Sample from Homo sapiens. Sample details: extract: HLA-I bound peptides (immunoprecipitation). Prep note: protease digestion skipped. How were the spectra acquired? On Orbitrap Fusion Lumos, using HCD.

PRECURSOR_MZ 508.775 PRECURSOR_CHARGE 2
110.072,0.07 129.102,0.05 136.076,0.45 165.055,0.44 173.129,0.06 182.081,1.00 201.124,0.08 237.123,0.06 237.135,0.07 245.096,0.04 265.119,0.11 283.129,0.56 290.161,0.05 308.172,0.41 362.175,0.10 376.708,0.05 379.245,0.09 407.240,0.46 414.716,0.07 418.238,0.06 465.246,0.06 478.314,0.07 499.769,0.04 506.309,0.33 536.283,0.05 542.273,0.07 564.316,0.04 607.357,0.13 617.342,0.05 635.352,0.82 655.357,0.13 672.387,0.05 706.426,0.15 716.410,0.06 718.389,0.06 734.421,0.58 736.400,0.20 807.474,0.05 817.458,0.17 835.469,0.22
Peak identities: 110.07 [immonium H], 136.08 [immonium Y], 173.13 [VT-CO internal], 182.08 [y1+], 201.12 [VT internal], 237.14 [HV internal], 265.12 [y2-H2O+], 283.13 [y2+], 290.16 [b3-H2O+], 308.17 [b3+], 379.25 [a4+], 407.24 [b4+], 414.72 [y7-H2O++], 418.24 [b8++], 465.25 [HVVE internal], 478.31 [a5+], 499.77 [prec-H2O++], 506.31 [b5+], 607.36 [a6+], 617.34 [b6-H2O+], 635.35 [b6+], 706.43 [a7+], 716.41 [b7-H2O+], 734.42 [b7+], 807.47 [a8+], 817.46 [b8-H2O+], 835.47 [b8+]
Proposed sequence: GLHVVEVTY - near certain, 99%
Modified residues: none
Molecular formula: C47H73N11O14
Intensity explained: 82%
Cleavages seen: 6 of 8
Observed mass: 1015.535 Da
Residues the ladder does not order: G1-H3